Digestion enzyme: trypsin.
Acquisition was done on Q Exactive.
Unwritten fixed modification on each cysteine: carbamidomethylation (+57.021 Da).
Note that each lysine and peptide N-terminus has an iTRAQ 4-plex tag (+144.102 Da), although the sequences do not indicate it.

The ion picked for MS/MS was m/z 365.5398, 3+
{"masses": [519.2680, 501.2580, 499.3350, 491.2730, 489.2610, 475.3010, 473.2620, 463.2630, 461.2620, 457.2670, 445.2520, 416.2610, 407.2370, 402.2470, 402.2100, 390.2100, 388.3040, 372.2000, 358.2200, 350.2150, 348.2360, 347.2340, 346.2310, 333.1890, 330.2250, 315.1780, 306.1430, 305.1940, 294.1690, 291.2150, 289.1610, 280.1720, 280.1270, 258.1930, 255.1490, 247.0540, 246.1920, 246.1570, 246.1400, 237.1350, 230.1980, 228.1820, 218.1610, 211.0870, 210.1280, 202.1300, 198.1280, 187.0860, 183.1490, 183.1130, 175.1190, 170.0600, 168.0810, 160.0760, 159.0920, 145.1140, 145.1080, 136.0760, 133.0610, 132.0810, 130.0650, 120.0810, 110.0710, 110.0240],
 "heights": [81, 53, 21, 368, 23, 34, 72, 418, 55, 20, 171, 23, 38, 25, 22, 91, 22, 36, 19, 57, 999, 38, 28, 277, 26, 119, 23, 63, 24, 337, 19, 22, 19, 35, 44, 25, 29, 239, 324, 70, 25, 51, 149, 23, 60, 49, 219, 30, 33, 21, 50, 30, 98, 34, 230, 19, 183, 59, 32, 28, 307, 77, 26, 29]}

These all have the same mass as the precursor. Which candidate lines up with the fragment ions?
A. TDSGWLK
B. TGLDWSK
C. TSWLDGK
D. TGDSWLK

C, which is TSWLDGK. Ion matches (b and y): 2 for A, 3 for B, 6 for C and 2 for D.

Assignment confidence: near certain, 98%
Interpreted peaks: 145.11 -> intact tag | 159.09 -> Imm-W | 218.16 -> a1+ | 246.16 -> b1+ | 291.22 -> y1+ | 305.19 -> a2+ | 315.18 -> b2-H2O+ | 330.23 -> y2-H2O+ | 333.19 -> b2+ | 348.24 -> y2+ | 445.25 -> y3-H2O+ | 463.26 -> y3+ | 491.27 -> a3+ | 501.26 -> b3-H2O+ | 519.27 -> b3+